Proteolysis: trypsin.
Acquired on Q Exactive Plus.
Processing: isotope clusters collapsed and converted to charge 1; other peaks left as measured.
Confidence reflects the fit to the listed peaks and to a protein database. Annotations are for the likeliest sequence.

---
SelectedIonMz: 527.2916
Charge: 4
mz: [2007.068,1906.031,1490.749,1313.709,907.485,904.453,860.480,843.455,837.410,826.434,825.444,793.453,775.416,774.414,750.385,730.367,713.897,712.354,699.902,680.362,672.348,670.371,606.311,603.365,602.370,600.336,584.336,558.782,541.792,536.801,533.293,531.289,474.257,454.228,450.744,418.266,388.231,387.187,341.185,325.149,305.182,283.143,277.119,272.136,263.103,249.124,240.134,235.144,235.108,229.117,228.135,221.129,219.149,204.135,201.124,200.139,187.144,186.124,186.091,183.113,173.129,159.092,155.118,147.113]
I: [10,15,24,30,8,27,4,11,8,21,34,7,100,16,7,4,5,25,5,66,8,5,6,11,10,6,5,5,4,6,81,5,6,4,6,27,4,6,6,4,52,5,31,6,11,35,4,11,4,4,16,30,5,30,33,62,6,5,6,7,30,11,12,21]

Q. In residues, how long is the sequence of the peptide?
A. 19 residues long.

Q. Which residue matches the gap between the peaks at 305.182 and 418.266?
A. The two peaks differ by 113.084; this matches leucine or isoleucine (L/I), residue mass 113.084.

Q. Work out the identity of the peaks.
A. 147.11 y1 +K | 204.14 y2 +G | 305.18 y3 +T | 418.27 y4 +I | 533.29 y5 +D | 680.36 y6 +F | 793.45 y7 +I | 907.49 y8 +N | 1906.03 y17 | 2007.07 y18 +T | 201.12 b2 +VT | 730.37 b7 | 843.46 b8 +I | 600.34 b11^2 +KEV | 1313.71 b12 +N | 713.90 b13^2 +I | 186.12 y2-H2O | 183.11 b2-H2O | 341.19 b4-H2O | 235.14 b5-H2O^2 | 825.44 b8-H2O | 826.43 b8-NH3 | 541.79 b10-H2O^2 | 173.13 a2 | 200.14 int AK | 228.14 int NI | 229.12 int EV | 235.11 int FD-CO | 263.10 int FD | 387.19 int DITG

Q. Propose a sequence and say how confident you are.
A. VTSAKENIKEVNIFDITGK
Estimated confidence: almost certain

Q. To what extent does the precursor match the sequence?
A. Against the calculated m/z of 527.2915, the error is +0.2 ppm.

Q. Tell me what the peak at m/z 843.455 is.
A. m/z 843.455 represents b8, namely the first 8 residues (VTSAKENI), charge 1+.